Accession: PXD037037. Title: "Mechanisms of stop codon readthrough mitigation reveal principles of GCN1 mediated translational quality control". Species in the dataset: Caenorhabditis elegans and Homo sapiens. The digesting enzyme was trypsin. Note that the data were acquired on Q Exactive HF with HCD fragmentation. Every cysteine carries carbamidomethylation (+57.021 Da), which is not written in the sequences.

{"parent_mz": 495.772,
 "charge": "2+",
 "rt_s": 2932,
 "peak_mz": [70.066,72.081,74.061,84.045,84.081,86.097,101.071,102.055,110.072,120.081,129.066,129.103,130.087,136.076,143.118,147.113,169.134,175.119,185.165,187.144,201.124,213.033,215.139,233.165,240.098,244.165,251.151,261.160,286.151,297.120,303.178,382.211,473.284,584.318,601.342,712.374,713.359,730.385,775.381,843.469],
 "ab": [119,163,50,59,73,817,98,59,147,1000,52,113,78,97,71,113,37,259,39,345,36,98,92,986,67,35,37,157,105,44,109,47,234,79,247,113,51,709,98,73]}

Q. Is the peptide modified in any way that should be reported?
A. Nope.

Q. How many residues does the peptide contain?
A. It contains 8 residues.

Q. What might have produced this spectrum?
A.
  FIEQGIQR [99%]

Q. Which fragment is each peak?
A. y1+ 175.12, y2+ 303.18, y4+ 473.28, y5+ 601.34, y6+ 730.39, y7+ 843.47, b2+ 261.16, y2-NH3+ 286.15, y5-NH3+ 584.32, y6-H2O+ 712.37, y6-NH3+ 713.36, a2+ 233.17, imm. E-H2O 84.05, imm. L/I 86.10, imm. Q 101.07, imm. E 102.06, imm. F 120.08

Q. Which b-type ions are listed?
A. b2.